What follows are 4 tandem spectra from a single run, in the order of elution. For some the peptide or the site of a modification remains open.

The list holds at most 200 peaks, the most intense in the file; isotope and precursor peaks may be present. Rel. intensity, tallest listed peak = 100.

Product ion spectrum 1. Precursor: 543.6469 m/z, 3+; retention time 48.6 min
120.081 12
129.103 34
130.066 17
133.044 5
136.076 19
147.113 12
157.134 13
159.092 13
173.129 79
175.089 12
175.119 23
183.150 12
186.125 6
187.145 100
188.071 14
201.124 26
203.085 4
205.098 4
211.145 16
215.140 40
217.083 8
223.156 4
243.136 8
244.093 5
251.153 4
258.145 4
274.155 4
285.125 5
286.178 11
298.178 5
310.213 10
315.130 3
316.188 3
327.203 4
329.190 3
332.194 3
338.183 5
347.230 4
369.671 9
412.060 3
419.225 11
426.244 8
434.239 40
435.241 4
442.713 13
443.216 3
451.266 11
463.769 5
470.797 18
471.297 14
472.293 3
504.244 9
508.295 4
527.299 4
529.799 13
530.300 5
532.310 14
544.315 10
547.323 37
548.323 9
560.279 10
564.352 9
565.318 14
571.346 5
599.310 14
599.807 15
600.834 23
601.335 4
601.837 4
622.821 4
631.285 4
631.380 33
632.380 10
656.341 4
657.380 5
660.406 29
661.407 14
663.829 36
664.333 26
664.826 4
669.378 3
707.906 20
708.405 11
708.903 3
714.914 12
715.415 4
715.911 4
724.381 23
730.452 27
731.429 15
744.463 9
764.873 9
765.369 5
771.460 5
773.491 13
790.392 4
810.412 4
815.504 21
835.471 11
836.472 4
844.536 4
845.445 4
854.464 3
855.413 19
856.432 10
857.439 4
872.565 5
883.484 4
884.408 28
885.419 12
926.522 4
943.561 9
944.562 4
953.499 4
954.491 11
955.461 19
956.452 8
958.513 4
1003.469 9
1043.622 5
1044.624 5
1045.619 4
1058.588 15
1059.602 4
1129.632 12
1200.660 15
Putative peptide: TLTLAAN[Deamidated]QALQKVEK (confidence 0.98)
Annotation:
147.113: y1
631.380: y5
744.463: y6
815.504: y7
943.561: y8
1058.588: y9
529.799: y9++
1129.632: y10
565.318: y10++
1200.660: y11
600.834: y11++
657.380: y12++
707.906: y13++
215.140: b2
316.188: b3
571.346: b6
129.103: y1-H2O
258.145: y2-H2O
130.066: y2-NH3++
926.522: y8-NH3
463.769: y8-NH3++
298.178: b3-H2O
187.145: a2
286.178: int. TLA
315.130: int. AN[Deamidated]Q
530.300: y9++ isotope
601.335: y11++ isotope
601.837: y11++ 2nd isotope
632.380: y5 isotope
708.405: y13++ isotope
708.903: y13++ 2nd isotope
944.562: y8 isotope

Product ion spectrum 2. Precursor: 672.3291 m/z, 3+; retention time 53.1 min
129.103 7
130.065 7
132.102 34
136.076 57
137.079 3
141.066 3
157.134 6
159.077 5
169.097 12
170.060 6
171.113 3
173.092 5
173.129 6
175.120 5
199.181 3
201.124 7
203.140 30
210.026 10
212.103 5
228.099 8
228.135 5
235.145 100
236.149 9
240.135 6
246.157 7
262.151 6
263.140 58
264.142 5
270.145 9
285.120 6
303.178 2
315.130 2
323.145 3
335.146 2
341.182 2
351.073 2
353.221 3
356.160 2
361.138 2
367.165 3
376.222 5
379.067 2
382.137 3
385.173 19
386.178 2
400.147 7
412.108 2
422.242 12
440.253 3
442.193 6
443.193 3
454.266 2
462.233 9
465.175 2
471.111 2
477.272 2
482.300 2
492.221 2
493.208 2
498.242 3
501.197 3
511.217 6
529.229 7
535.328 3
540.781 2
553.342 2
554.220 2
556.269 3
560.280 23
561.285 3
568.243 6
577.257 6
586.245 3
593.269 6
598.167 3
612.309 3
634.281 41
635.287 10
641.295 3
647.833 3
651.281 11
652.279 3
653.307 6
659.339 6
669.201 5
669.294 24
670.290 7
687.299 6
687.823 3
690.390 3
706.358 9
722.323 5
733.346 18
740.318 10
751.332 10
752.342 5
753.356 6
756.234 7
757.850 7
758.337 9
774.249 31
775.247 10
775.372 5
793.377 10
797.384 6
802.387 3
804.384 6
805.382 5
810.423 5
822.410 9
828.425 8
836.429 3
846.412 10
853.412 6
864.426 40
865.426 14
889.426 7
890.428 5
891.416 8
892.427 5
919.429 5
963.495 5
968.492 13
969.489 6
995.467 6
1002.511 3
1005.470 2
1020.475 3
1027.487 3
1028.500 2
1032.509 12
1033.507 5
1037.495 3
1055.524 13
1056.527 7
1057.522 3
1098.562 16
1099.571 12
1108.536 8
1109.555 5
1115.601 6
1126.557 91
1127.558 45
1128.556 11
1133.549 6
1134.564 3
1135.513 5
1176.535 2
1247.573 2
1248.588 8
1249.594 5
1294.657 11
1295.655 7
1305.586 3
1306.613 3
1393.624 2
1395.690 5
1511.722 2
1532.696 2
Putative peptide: YVLTGRYDSAPATDGSGTAL (confidence 0.99)
Annotation:
132.102: y1
203.140: y2
889.426: y10
263.140: b2
376.222: b3
477.272: b4
690.390: b6
968.492: b8
1055.524: b9
1126.557: b10
612.309: b11++
1294.657: b12
647.833: b12++
1395.690: b13
836.429: b7-NH3
1037.495: b9-H2O
1108.536: b10-H2O
775.372: b15-H2O++
235.145: a2
1098.562: a10
141.066: int. TG-H2O
159.077: int. TG
169.097: int. AP
173.092: int. AT
240.135: int. APA
270.145: int. PAT
341.182: int. APAT
361.138: int. TDGS
385.173: int. PATD
442.193: int. PATDG
492.221: int. GRYD
529.229: int. PATDGS
136.076: imm Y
137.079: imm Y isotope
236.149: a2 isotope
264.142: b2 isotope
386.178: int. PATD isotope
443.193: int. PATDG isotope
890.428: y10 isotope
969.489: b8 isotope
1056.527: b9 isotope
1057.522: b9 2nd isotope
1099.571: a10 isotope
1127.558: b10 isotope
1128.556: b10 2nd isotope
1295.655: b12 isotope

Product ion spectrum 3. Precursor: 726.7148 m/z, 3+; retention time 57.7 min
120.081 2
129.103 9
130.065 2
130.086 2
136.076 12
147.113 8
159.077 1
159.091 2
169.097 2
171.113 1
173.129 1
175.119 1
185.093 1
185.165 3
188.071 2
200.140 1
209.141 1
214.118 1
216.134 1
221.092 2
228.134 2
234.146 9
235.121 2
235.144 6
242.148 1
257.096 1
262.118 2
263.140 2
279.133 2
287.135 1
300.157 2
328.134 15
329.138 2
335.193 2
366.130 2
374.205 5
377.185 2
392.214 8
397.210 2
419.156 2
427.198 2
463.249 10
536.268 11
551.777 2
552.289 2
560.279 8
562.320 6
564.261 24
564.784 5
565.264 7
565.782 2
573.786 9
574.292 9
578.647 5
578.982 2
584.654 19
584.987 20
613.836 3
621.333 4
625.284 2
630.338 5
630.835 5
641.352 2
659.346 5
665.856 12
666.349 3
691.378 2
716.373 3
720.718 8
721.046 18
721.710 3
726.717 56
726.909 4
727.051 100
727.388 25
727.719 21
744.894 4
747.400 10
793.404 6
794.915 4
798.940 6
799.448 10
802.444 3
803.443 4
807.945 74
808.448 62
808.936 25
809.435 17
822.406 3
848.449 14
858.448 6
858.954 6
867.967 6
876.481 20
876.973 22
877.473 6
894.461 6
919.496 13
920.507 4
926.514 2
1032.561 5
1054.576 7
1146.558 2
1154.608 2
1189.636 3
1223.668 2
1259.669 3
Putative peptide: C[Pyro-carbamidomethyl]LAVHPDRITIATGQVAGTSK (confidence 0.75)
Annotation:
147.113: y1
234.146: y2
335.193: y3
392.214: y4
463.249: y5
562.320: y6
747.400: y8
374.205: y8++
848.449: y9
919.496: y10
1032.561: y11
807.945: y16++
876.481: y17++
641.352: y19+++
257.096: b2
328.134: b3
427.198: b4
564.261: b5
1146.558: b10
573.786: b10++
1259.669: b11
630.338: b11++
665.856: b12++
716.373: b13++
744.894: b14++
858.448: b16++
129.103: y1-H2O
130.086: y1-NH3
216.134: y2-H2O
159.091: y3-H2O++
798.940: y16-H2O++
799.448: y16-NH3++
867.967: y17-NH3++
564.784: b10-H2O++
621.333: b11-H2O++
536.268: a5
720.718: p-H2O+++
721.046: p-NH3+++
726.717: p+++
159.077: int. TG
171.113: int. AV
200.140: int. QV-CO
228.134: int. QV
235.121: int. HP
287.135: int. TGQ
329.138: b3 isotope
565.264: b5 isotope
574.292: b10++ isotope
630.835: b11++ isotope
727.051: p+++ isotope
727.388: p+++ 2nd isotope
727.719: p+++ 3rd isotope
808.448: y16++ isotope
858.954: b16++ isotope
920.507: y10 isotope

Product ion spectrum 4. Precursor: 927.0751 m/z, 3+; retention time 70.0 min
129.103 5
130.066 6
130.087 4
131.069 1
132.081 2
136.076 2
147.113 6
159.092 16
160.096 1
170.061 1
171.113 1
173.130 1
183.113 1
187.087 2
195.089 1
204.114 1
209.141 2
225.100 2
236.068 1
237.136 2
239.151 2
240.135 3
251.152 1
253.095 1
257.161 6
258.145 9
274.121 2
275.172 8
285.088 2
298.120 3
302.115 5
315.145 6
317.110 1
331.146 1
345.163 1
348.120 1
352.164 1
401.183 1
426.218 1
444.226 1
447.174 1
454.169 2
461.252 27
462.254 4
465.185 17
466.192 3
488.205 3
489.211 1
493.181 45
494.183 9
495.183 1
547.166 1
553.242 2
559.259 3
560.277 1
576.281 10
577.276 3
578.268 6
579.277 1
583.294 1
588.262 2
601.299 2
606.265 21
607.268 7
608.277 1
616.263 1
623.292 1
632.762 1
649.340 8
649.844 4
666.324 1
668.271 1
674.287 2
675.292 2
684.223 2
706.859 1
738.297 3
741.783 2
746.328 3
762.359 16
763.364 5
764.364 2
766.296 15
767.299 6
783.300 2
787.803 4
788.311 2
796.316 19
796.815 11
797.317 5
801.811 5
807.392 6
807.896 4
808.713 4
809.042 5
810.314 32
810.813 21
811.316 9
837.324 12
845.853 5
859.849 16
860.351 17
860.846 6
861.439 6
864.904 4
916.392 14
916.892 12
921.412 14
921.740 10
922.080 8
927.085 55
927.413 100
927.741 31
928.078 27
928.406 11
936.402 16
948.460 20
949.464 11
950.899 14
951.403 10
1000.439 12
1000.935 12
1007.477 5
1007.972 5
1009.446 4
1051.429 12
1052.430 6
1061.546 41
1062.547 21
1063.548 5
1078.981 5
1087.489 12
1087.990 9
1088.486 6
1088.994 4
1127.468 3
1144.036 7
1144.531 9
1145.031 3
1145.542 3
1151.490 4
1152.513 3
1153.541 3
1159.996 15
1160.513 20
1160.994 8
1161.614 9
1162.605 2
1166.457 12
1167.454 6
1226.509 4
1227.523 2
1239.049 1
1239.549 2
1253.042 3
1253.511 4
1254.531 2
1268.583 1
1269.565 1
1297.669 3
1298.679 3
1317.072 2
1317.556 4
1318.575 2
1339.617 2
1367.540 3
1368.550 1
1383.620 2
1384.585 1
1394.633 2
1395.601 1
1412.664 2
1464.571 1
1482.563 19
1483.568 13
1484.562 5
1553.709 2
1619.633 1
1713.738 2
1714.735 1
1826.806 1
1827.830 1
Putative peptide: SN[Ammonia-loss]GGGHLC[Carbamidomethyl]AVDDSNDHVLSVWDWQK (confidence 0.70)
Annotation:
147.113: y1
275.172: y2
461.252: y3
576.281: y4
762.359: y5
948.460: y7
1061.546: y8
1297.669: y10
649.340: y10++
706.859: y11++
807.392: y13++
864.904: y14++
1007.477: y17++
1087.489: y18++
1144.036: y19++
493.181: b6
606.265: b7
766.296: b8
936.402: b10
1051.429: b11
1166.457: b12
1367.540: b14
1482.563: b15
741.783: b15++
1619.633: b16
810.314: b16++
859.849: b17++
916.392: b18++
1009.446: b20++
1159.996: b22++
1253.042: b23++
1317.072: b24++
129.103: y1-H2O
130.087: y1-NH3
257.161: y2-H2O
258.145: y2-NH3
444.226: y3-NH3
559.259: y4-NH3
1826.806: y15-NH3
1078.981: y18-NH3++
950.899: b19-H2O++
1000.439: b20-H2O++
1151.490: b22-NH3++
465.185: a6
578.268: a7
738.297: a8
921.412: p-NH3+++
927.085: p+++
171.113: int. AV
195.089: int. GH
209.141: int. HV-CO
225.100: int. DH-CO
237.136: int. HV
251.152: int. HL
253.095: int. DH
274.121: int. LC[Carbamidomethyl]
302.115: int. WD
315.145: int. WQ
317.110: int. DSN
331.146: int. C[Carbamidomethyl]AV
345.163: int. LC[Carbamidomethyl]A
352.164: int. DHV
401.183: int. VWD
454.169: int. SNDH
159.092: imm W
160.096: imm W isotope
462.254: y3 isotope
466.192: a6 isotope
494.183: b6 isotope
495.183: b6 2nd isotope
579.277: a7 isotope
607.268: b7 isotope
608.277: b7 2nd isotope
649.844: y10++ isotope
763.364: y5 isotope
764.364: y5 2nd isotope
767.299: b8 isotope
807.896: y13++ isotope
810.813: b16++ isotope
811.316: b16++ 2nd isotope
860.351: b17++ isotope
860.846: b17++ 2nd isotope
916.892: b18++ isotope
921.740: p-NH3+++ isotope
922.080: p-NH3+++ 2nd isotope
927.413: p+++ isotope
927.741: p+++ 2nd isotope
928.078: p+++ 3rd isotope
949.464: y7 isotope
951.403: b19-H2O++ isotope
1000.935: b20-H2O++ isotope
1007.972: y17++ isotope
1052.430: b11 isotope
1062.547: y8 isotope
1063.548: y8 2nd isotope
1087.990: y18++ isotope
1088.486: y18++ 2nd isotope
1088.994: y18++ 3rd isotope
1144.531: y19++ isotope
1145.031: y19++ 2nd isotope
1145.542: y19++ 3rd isotope
1167.454: b12 isotope
1298.679: y10 isotope
1368.550: b14 isotope
1483.568: b15 isotope
1484.562: b15 2nd isotope

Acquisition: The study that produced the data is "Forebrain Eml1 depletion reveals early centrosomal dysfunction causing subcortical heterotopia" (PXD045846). The sample originates from Mus musculus. Sample details: strain: Neuro2A; material: cells; genotype: BioID-EML1 wild type; treatment: biotin; dose: 0.05 mM; extract: streptavidin pull-down of biotinylated proteins. Proteolysis was carried out with trypsin. How were the spectra acquired? On Q Exactive, using HCD.